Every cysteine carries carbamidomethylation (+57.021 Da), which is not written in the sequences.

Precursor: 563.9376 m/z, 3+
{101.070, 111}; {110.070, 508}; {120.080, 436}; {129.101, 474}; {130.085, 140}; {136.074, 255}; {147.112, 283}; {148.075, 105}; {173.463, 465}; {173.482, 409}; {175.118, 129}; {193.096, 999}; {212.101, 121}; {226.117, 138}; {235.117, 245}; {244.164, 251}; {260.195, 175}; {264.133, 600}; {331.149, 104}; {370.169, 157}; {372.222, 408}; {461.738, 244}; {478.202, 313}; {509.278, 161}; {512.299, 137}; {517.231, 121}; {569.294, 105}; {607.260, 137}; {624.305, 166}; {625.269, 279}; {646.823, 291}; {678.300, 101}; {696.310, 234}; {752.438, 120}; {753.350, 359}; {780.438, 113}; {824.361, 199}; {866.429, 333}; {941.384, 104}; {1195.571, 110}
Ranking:
#1 HPNEFAQLEDHPQK: confident
Formula: C74H108N22O24 | Error: +0.2 ppm | Share of listed intensity explained: 53% | Order taken from the database: H1-P2, N3-E4, P12-Q13
Matched peaks: 101.07 -> immonium Q | 110.07 -> immonium H | 120.08 -> immonium F | 129.10 -> y(1)-H2O | 130.09 -> y(1)-NH3 | 147.11 -> y(1) | 212.10 -> int PN | 226.12 -> int PQ | 235.12 -> b(2) | 331.15 -> b(3)-H2O | 372.22 -> y(3) | 478.20 -> b(4) | 509.28 -> y(4) | 607.26 -> b(5)-H2O | 624.31 -> y(5) | 625.27 -> b(5) | 678.30 -> b(6)-H2O | 696.31 -> b(6) | 753.35 -> y(6) | 824.36 -> b(7) | 866.43 -> y(7) | 1195.57 -> y(10)-NH3

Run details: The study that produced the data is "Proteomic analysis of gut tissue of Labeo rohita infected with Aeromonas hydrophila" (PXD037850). Taxonomy: Labeo rohita. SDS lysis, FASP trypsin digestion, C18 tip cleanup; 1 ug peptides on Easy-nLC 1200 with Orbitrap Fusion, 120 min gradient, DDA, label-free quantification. Conditions of this sample: material: intestine tissue; treatment: vehicle (PBS injection); time: 48 hours post infection. Enzyme used for proteolysis: trypsin. Spectra from Orbitrap Fusion, fragmentation method HCD.